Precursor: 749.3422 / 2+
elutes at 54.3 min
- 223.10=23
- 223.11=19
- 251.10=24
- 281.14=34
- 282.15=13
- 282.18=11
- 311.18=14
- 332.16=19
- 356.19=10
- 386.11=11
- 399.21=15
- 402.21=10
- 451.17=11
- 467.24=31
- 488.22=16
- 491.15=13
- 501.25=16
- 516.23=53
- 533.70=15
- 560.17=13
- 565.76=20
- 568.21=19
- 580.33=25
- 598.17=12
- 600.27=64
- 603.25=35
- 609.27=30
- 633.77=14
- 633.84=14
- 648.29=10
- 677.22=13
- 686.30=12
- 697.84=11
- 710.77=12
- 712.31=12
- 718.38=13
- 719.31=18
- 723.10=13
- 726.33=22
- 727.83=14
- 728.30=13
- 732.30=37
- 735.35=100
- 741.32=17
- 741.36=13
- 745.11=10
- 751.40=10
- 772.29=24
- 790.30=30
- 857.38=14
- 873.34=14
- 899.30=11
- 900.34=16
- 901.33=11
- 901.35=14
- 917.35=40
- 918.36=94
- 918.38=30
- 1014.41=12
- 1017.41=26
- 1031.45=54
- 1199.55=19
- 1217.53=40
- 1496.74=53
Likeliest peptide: LQC(cam)NSEGELVSYV, confident, 98%
Molecular formula: C63H100N16O24S
Monoisotopic mass: 1496.6817 Da
Bonds covered: 6 of 12
Peak annotations: [(281.14, "y2"), (467.24, "y4"), (488.22, "a4"), (491.15, "internal-C(cam)NSE"), (516.23, "b4"), (580.33, "y5"), (603.25, "b5"), (732.30, "b6"), (772.29, "b7-NH3"), (900.34, "b8-H2O"), (901.33, "b8-NH3"), (918.36, "b8"), (1014.41, "b9-NH3"), (1031.45, "b9"), (1199.55, "b11-H2O"), (1217.53, "b11")]

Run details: The proteins were cleaved with trypsin.